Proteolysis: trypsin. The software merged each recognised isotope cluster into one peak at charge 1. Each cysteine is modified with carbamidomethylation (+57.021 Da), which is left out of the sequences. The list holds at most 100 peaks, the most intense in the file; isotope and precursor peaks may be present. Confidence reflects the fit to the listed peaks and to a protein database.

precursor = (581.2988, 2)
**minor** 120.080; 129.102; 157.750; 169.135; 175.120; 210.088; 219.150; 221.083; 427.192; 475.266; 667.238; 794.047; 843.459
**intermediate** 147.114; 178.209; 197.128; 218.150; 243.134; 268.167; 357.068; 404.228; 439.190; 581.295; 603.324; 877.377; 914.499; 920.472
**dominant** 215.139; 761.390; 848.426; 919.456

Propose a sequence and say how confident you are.
ELASGTQAWAK (0.99)

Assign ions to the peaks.
y1 = 147.114, y2 = 218.150, y3 = 404.228, y4 = 475.266, y5 = 603.324, y7 = 761.390, y8 = 848.426, y9 = 919.456, b2 = 243.134, y1-H2O = 129.102, a2 = 215.139, p++ = 581.295

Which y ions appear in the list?
y1, y2, y3, y4, y5, y7, y8 and y9.

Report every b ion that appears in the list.
b2.